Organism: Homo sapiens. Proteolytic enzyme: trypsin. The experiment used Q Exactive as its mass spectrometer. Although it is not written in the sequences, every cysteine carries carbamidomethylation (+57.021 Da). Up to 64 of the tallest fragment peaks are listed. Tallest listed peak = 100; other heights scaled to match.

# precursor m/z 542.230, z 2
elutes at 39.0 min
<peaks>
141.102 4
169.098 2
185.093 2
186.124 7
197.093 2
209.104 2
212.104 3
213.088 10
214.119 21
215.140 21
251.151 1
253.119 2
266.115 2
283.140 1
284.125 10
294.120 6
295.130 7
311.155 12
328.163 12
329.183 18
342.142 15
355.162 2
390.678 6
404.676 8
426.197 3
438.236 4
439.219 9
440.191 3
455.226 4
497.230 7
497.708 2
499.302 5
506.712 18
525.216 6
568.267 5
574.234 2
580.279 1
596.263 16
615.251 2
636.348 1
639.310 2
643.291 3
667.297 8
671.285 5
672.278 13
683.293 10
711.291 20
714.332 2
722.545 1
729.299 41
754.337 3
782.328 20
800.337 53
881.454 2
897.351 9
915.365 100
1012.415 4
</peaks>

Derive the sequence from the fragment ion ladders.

The uncharged mass of the precursor at m/z 542.230 (2+) is 1082.445 Da.

Stepping through the y ions from the C-terminus, beginning from water plus a proton (19.018):
y 342.142: +323.124 = maybe H + W; order not shown
y 455.226: +113.084 = L/I
y 615.251: +160.025 = C(+57.02)
y 672.278: +57.027 = G
y 729.299: +57.021 = G
y 800.337: +71.038 = A
y 915.365: +115.028 = D
y 1012.415: +97.050 = P
Final y -> MH+: 71.04 = A

The b ladder begins at 1.007 (a proton) and is read from the N-terminus:
b2 169.098: +168.091 = maybe A + P; order not shown
b3 284.125: +115.027 = D
b4 355.162: +71.037 = A

Result: APDAGGCL[323.124 Da], incomplete where a mass is shown. I and L are not distinguished.

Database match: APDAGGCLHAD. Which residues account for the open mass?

323.124 = HAD (calculated 323.123)
Peptide mass: 1082.445 Da (calculated).

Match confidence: 0.99
Explained peaks: {"a2": 141.10, "b2": 169.10, "int. PD-CO": 185.09, "int. HA": 209.10, "int. PD": 213.09, "int. LH": 251.15, "b3-H2O": 266.12, "b3": 284.13, "y3": 342.14, "b4": 355.16, "b9(2+)": 440.19, "y4": 455.23, "y10-H2O(2+)": 497.71, "y10(2+)": 506.71, "y5": 615.25, "y6": 672.28, "y7-H2O": 711.29, "y7": 729.30, "y8-H2O": 782.33, "y8": 800.34, "y9-H2O": 897.35, "y9": 915.37, "y10": 1012.42}